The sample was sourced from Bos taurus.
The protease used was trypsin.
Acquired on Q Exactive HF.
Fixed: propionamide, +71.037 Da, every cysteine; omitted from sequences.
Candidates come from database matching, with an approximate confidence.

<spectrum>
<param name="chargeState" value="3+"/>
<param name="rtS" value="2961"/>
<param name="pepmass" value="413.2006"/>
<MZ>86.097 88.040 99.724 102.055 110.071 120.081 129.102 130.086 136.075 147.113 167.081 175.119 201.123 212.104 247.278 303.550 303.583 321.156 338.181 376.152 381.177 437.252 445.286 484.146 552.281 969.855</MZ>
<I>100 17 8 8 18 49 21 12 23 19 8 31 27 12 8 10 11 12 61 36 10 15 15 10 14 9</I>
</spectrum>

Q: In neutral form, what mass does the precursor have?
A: (m/z − 1.00728) × 3 = 1236.580 Da.

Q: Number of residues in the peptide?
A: It contains 10 residues.

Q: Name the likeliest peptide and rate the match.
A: DLM(ox)VPNDVYR
How sure: 99%
Competing matches: nothing close

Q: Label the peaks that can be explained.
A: L/I immonium = 86.10; a1 = 88.04; Y immonium = 136.08; y1 = 175.12; a2 = 201.12; internal PN = 212.10; y2-NH3 = 321.16; y2 = 338.18; b3 = 376.15; y3 = 437.25; y4 = 552.28

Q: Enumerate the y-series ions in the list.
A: y1, y2, y3 and y4.

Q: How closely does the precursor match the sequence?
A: The computed m/z is 413.2009; the error is therefore -0.7 ppm.